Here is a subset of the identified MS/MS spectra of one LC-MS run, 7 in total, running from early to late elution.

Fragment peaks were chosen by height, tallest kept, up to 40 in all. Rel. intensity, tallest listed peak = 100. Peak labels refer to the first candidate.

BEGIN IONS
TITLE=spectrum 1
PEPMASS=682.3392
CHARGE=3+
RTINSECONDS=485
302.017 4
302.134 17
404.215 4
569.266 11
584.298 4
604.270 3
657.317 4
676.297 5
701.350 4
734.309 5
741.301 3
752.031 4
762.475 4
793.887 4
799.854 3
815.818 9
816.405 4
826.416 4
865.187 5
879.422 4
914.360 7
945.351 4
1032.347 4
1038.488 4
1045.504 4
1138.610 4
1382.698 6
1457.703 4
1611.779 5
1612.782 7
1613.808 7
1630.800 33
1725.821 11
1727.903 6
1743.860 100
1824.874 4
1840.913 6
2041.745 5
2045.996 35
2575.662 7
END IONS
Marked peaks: {"302.134": "y3", "404.215": "b7-H2O(2+)", "569.266": "b5", "879.422": "y8", "1382.698": "b13-H2O", "1612.782": "b15-H2O", "1630.800": "b15", "1743.860": "b16", "1840.913": "b17"}
Candidates:
- ERAPDKQAAAQPHTEIPEG (fairly high)
Neutral mass: 2043.996 Da

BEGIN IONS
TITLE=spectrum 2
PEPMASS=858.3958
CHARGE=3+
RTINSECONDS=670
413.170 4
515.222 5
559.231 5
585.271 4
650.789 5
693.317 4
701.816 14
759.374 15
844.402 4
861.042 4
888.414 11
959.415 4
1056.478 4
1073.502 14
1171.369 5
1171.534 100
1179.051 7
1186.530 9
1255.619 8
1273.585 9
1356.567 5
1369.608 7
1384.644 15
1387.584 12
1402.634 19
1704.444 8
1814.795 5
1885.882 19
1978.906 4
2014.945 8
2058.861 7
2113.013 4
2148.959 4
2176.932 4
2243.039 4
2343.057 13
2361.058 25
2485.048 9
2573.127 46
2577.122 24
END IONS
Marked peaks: {"559.231": "b5", "585.271": "b11-NH3(2+)", "650.789": "y12(2+)", "693.317": "b13-NH3(2+)", "701.816": "b13(2+)", "759.374": "y7", "888.414": "y8", "1056.478": "b10-NH3", "1073.502": "b10", "1171.534": "y11", "1179.051": "y22(2+)", "1273.585": "b12", "1369.608": "y13-H2O", "1384.644": "b13-H2O", "1387.584": "y13", "1402.634": "b13", "1814.795": "b17", "1885.882": "y18", "2014.945": "y19", "2148.959": "a20", "2176.932": "b20", "2343.057": "b22-H2O", "2361.058": "b22"}
Candidates:
- SEDQVEGRATLSEPGEEPQHPSPP (fairly high)
Neutral mass: 2572.166 Da

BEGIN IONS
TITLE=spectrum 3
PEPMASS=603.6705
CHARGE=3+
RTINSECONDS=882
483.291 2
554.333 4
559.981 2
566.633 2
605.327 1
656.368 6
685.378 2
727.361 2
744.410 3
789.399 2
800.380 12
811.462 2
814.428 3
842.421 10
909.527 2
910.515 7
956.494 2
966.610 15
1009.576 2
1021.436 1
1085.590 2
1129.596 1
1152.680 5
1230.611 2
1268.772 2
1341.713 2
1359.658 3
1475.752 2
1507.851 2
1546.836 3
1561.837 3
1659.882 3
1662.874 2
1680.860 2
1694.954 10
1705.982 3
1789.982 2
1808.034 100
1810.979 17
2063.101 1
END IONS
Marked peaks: {"483.291": "b4", "554.333": "b5", "656.368": "b12(2+)", "685.378": "b6", "910.515": "y8", "956.494": "b9", "1009.576": "y9", "1662.874": "b15"}
Candidates:
- RVNLAMDVGKARGFFK (fairly high)
Neutral mass: 1807.990 Da

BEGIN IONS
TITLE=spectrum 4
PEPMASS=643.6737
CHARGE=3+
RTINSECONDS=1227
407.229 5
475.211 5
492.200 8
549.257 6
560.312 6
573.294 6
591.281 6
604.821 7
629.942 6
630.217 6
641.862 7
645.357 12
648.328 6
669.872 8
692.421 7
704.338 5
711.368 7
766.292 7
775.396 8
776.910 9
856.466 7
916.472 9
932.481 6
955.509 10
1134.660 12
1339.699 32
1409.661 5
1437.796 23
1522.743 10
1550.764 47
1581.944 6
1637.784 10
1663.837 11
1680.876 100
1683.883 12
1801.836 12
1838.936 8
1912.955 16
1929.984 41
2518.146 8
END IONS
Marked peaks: {"492.200": "b4", "591.281": "b5", "648.328": "b12(2+)", "669.872": "y12(2+)", "1134.660": "y10", "1409.661": "b13", "1437.796": "y13", "1522.743": "b14", "1663.837": "y15-NH3", "1680.876": "y15"}
Candidates:
- TFENVGFTKDVGNIKFL (fairly high)
Neutral mass: 1927.999 Da

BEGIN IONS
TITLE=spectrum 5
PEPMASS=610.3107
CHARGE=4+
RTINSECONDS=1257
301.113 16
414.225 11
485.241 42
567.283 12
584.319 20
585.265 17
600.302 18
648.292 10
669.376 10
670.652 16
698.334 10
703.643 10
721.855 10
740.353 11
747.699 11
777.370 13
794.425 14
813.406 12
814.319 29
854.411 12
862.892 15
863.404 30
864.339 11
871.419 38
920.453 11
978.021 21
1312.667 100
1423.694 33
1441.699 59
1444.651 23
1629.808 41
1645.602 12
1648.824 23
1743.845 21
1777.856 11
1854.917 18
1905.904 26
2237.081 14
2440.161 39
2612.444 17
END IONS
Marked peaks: {"584.319": "b5", "794.425": "b7-NH3", "871.419": "y14(2+)", "1312.667": "y11", "1423.694": "b12-NH3", "1441.699": "y12", "1854.917": "y15", "2237.081": "y18-NH3"}
Candidates:
- AIWNVINWENVTERYTACKK (fairly high)
Neutral mass: 2437.214 Da

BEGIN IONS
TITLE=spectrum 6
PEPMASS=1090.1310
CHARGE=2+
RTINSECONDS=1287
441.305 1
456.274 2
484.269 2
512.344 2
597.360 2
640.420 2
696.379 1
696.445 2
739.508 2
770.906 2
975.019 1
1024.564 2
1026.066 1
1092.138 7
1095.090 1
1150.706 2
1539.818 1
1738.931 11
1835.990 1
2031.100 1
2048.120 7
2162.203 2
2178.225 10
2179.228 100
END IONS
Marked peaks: {"441.305": "y4", "484.269": "b5", "512.344": "y5", "597.360": "b6", "739.508": "y7", "1024.564": "b20(2+)", "1539.818": "b15", "1738.931": "b17", "1835.990": "b18", "2031.100": "b20-NH3", "2048.120": "b20", "2179.228": "prec"}
Candidates:
- AIVEALVGKDMANQVKAPLVL (fairly high)
Neutral mass: 2178.247 Da

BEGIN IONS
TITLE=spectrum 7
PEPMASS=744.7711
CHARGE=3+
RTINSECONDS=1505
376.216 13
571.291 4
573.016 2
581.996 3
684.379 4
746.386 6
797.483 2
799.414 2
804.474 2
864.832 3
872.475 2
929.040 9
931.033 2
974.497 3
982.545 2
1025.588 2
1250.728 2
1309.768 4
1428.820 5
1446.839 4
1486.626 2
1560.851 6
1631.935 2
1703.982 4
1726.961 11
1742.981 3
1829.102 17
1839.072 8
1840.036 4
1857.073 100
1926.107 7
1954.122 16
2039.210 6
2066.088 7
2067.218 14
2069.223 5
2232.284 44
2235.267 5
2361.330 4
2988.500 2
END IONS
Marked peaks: {"376.216": "y3", "571.291": "b4", "684.379": "b5", "929.040": "b16(2+)", "982.545": "b8", "1025.588": "b18-NH3(2+)", "1250.728": "y11", "1309.768": "b11", "1428.820": "b12-H2O", "1446.839": "b12", "1726.961": "b15-NH3", "1839.072": "b16-H2O", "1840.036": "b16-NH3", "1857.073": "b16", "1954.122": "b17", "2039.210": "a18", "2067.218": "b18", "2232.284": "prec"}
Candidates:
- (ac)-MLRQILGQAKKHPSLIPLF (high)
Neutral mass: 2231.291 Da

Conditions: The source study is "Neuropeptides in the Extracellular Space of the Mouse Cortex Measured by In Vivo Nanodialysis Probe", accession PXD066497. Source organism: Mus musculus. Neuropeptides in the extracellular space of mouse primary somatosensory cortex were sampled in vivo with a membrane-free silicon nanodialysis probe and analysed by LC-MS (DDA-PASEF discovery, PRM-PASEF targeted). Somatosensory cortex tissue extracts were analysed by DDA to build a spectral library and to compare peptides with local mRNA expression. There was no protease digestion in this experiment. Spectra from timsTOF Pro.